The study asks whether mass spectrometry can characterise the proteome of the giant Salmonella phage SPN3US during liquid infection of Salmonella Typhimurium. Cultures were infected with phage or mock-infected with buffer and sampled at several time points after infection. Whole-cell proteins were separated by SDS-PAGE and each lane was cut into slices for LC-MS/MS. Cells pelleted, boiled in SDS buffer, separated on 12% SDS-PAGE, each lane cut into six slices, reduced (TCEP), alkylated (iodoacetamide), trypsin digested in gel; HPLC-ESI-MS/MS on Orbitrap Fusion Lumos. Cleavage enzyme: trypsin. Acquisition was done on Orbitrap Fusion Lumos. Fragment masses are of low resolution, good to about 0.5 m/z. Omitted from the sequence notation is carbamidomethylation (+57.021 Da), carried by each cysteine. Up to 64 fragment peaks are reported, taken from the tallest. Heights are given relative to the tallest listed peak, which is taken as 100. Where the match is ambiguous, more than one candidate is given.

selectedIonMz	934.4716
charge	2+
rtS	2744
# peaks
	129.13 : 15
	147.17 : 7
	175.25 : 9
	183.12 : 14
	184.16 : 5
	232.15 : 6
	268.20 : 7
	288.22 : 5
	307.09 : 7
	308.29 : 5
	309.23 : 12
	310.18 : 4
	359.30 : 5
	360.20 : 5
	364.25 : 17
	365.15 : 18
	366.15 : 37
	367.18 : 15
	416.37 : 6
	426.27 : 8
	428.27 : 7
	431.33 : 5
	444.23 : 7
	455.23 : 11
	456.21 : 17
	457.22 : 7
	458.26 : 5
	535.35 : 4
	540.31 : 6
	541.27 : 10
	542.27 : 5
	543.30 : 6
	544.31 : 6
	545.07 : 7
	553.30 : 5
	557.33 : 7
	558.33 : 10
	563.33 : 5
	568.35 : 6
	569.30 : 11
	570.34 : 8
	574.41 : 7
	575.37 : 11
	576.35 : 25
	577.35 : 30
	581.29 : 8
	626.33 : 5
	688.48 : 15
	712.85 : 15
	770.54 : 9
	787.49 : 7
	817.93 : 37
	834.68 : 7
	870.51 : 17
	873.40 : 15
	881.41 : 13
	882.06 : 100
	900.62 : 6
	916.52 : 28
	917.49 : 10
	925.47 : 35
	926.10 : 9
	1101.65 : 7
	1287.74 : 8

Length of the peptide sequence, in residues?
Residues: 19.

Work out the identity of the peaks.
175.25 y1
183.12 b2-H2O
232.15 y2
360.20 y3
416.37 a4
426.27 b4-H2O
444.23 b4
455.23 y4-H2O
456.21 y4-NH3
541.27 b11 2+
544.31 y5
553.30 a5
563.33 b5-H2O
581.29 b5
688.48 y7
712.85 y15 2+
770.54 y16 2+ or y8-NH3
787.49 y8
834.68 y17 2+
881.41 b9
900.62 y9
925.47 prec-H2O 2+
1101.65 y12
1287.74 y14

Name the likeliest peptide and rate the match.
EAKDHGEGGSLVGSALQGR (prob. 0.90)